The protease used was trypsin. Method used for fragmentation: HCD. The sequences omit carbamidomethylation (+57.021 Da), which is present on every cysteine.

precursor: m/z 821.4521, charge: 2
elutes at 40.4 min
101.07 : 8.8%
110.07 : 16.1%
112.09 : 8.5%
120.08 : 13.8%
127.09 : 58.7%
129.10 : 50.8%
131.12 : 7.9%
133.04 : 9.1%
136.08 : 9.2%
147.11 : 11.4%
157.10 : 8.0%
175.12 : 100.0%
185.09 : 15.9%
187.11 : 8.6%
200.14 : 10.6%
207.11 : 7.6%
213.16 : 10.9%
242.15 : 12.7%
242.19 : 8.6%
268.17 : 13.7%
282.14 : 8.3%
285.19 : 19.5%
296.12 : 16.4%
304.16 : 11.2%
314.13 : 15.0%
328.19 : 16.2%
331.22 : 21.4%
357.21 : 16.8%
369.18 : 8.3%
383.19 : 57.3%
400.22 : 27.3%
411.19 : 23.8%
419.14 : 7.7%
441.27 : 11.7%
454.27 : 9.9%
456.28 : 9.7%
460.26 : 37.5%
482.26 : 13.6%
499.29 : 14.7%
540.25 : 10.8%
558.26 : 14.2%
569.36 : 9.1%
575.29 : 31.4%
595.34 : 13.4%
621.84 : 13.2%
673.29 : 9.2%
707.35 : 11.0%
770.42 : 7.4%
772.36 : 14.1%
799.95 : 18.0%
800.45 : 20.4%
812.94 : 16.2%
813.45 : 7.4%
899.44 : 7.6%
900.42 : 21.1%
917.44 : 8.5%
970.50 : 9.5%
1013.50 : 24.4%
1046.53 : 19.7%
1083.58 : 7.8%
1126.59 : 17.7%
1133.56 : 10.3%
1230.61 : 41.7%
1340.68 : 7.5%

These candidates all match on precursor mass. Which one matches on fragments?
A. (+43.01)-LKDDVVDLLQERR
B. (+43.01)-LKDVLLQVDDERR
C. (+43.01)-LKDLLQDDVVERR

B
Matching b and y ions: 7 for A, 10 for B and 8 for C.

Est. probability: 0.99
Peak identities: y1 175.12, y2 331.22, y3 460.26, y4 575.29, y7 917.44, y10^2+ 621.84, b1 157.10, b2 285.19, b3 400.22, b4 499.29, y4-NH3 558.26, y5-NH3 673.29, y6-NH3 772.36, y7-H2O 899.44, y7-NH3 900.42, y8-NH3 1013.50, y9-NH3 1126.59, y11-NH3 1340.68, b2-NH3 268.17, b3-NH3 383.19, b4-NH3 482.26, b5-NH3 595.34, a1 129.10, precursor-NH3^2+ 812.94, internal VL 213.16, internal LQ 242.15, internal DVL 328.19, internal DVLL 441.27, internal KDVL 456.28, Q immonium 101.07, R-NH3 immonium 112.09